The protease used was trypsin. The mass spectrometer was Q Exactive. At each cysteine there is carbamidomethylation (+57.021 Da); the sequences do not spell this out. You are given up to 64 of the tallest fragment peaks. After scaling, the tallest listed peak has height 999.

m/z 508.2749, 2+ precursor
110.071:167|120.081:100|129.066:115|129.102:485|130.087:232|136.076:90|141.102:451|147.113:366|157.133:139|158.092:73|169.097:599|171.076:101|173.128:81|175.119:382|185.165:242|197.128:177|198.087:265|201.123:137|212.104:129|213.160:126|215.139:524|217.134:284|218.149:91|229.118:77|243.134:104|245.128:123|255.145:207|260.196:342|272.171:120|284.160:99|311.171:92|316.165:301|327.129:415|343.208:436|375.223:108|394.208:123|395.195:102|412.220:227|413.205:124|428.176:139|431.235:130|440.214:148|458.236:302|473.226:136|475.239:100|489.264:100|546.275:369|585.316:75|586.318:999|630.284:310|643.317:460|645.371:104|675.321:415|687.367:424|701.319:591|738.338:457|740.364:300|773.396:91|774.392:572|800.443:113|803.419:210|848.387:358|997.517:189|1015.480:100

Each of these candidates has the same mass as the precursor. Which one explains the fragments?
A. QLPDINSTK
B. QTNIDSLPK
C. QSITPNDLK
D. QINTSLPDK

QSITPNDLK, candidate C. Matched b and y ions stand at 2 for A, 1 for B, 7 for C and 2 for D.

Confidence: 99%
Explained peaks: 129.10 [y1-H2O] | 130.09 [y1-NH3] | 147.11 [y1] | 198.09 [b2-H2O] | 260.20 [y2] | 311.17 [b3-H2O] | 327.13 [internal-PND] | 375.22 [y3] | 412.22 [b4-H2O] | 413.21 [b4-NH3] | 428.18 [internal-TPND] | 440.21 [internal-PNDL] | 489.26 [y4] | 586.32 [y5] | 687.37 [y6] | 738.34 [b7-H2O] | 800.44 [y7]